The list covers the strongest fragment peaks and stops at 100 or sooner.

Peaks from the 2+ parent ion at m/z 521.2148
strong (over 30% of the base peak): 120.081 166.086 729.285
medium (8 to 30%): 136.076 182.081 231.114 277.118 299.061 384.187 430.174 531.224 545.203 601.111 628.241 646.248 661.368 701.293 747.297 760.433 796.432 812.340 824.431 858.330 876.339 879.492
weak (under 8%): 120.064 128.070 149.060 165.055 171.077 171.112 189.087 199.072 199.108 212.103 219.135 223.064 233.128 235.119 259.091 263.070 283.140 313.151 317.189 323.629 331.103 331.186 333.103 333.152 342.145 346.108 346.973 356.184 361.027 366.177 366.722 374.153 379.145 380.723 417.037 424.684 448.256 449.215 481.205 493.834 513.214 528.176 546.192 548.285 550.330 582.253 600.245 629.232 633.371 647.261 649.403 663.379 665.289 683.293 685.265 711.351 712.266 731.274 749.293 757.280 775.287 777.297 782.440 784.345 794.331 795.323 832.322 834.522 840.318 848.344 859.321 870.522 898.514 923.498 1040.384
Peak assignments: 166.086 [y1 +F], 199.108 [b2 +TP], 313.151 [b3 +N], 384.187 [b4 +A], 531.224 [b5 +M(+15.99)], 646.248 [b6 +D], 747.297 [b7 +T], 876.339 [b8 +E], 277.118 [y2-H2O], 366.177 [b4-H2O], 513.214 [b5-H2O], 582.253 [b6-CH4SO], 628.241 [b6-H2O], 812.340 [b8-CH4SO], 858.330 [b8-H2O], 859.321 [b8-NH3], 171.112 [a2], 848.344 [a8], 212.103 [int. PN], 263.070 [int. M(+15.99)D], 283.140 [int. PNA], 430.174 [int. PNAM(+15.99)], 545.203 [int. PNAM(+15.99)D], 120.081 [immonium F]
Potential peptides:
  TPNAM(+15.99)DTEF (99%)
Modified residues: oxidation on M5
Elemental formula: C43H64N10O18S
Explained intensity: 44%
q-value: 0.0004
From protein: Integrator complex subunit 6 (INTS6, Q9UL03)
Species: Homo sapiens
Observed mass: 1040.415 Da
Order taken from the database: T1-P2

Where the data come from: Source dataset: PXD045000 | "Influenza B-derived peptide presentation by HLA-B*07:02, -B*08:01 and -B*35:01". The specimen is from Homo sapiens. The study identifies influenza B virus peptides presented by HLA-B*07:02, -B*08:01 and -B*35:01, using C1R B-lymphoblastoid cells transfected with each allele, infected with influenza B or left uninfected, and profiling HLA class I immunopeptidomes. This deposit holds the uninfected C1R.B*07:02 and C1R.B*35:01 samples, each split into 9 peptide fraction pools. Conditions of this sample: strain: C1R.B*35:01; material: B-lymphoblastoid cells; genotype: transfected with HLA-B*35:01; treatment: uninfected; extract: HLA class I peptides immunopurified with W6/32 antibody; fraction: pool 6. Keep in mind that nobody digested this sample with a protease before measuring it. The mass spectrometer used for acquisition was Q Exactive.